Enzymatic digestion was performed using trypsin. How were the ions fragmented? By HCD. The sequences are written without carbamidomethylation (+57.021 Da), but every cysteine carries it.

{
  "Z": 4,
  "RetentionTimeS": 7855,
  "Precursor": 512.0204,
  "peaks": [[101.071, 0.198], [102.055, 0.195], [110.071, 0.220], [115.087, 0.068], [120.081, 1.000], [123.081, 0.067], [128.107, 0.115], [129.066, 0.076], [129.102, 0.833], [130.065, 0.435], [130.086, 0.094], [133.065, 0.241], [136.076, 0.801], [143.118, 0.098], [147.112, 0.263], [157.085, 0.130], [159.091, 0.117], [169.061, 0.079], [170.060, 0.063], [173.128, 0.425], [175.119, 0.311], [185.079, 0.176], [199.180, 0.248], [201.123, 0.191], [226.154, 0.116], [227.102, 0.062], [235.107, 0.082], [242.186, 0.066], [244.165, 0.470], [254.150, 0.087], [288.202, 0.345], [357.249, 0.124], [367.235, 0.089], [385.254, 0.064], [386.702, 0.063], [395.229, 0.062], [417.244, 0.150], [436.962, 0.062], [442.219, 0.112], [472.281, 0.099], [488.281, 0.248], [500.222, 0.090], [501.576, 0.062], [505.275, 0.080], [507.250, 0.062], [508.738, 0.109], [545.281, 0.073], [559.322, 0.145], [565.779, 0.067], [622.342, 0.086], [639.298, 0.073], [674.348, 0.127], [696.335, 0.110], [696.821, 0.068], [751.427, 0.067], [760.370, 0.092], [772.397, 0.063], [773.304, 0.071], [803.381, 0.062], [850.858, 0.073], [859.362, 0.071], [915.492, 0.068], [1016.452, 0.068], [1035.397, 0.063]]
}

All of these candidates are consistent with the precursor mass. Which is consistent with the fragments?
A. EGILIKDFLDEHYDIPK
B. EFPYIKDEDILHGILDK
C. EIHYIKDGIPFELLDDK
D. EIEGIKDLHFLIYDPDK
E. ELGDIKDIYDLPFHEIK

Candidate A. Series b and y, matched ions: 11 for A, 1 for B, 1 for C, 1 for D and 1 for E.

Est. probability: 99%
Peak annotations: 102.055 a1, 110.071 immonium H, 120.081 immonium F, 129.102 y1-H2O, 130.086 y1-NH3, 136.076 immonium Y, 147.112 y1, 169.061 b2-H2O, 226.154 y2-H2O, 242.186 internal IK, 244.165 y2, 357.249 y3, 386.702 y6++, 395.229 b4-H2O, 442.219 y7-H2O++, 472.281 y4, 500.222 y8-NH3++, 507.250 y12+++, 508.738 y8++, 696.335 y11++, 751.427 b7-H2O, 760.370 y12++, 772.397 y6, 1016.452 y8